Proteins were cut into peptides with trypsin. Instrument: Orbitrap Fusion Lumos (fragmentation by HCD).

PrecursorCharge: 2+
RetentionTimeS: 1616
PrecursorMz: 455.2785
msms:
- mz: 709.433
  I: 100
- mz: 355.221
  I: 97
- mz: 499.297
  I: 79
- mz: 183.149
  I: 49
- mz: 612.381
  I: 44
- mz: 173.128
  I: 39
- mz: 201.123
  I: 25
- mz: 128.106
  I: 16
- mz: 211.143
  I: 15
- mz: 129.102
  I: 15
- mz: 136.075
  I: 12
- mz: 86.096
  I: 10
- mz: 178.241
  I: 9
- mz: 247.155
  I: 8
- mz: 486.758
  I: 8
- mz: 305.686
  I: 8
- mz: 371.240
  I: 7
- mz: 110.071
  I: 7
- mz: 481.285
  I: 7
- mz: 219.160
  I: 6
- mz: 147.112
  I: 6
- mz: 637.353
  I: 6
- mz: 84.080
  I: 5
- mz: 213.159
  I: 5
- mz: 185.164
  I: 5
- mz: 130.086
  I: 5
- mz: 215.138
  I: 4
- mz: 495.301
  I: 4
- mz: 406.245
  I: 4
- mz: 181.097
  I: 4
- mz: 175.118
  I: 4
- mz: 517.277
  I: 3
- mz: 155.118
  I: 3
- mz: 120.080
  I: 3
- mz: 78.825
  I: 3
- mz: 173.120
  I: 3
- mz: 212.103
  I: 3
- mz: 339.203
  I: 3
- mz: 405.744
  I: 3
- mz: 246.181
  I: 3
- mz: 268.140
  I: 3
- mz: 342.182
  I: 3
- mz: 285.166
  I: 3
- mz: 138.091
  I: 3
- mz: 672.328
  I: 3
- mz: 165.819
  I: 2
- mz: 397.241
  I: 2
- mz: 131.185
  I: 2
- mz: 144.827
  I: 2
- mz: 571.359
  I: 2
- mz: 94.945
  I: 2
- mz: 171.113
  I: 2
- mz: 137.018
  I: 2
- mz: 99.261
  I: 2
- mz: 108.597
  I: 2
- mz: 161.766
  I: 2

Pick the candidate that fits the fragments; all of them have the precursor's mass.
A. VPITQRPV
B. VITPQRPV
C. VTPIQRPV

Answer: C
Ion types: b and y; matched: 4 for A, 5 for B and 8 for C.

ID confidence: 99%
Explained peaks: 86.096 is imm(L/I) | 173.128 is a2 | 183.149 is internal PI-CO | 201.123 is b2 | 211.143 is internal PI | 215.138 is y2 | 285.166 is internal QR | 339.203 is b6-H2O 2+ | 355.221 is y6 2+ | 371.240 is y3 | 405.744 is y7 2+ | 481.285 is y4-H2O | 495.301 is internal PIQR | 499.297 is y4 | 612.381 is y5 | 709.433 is y6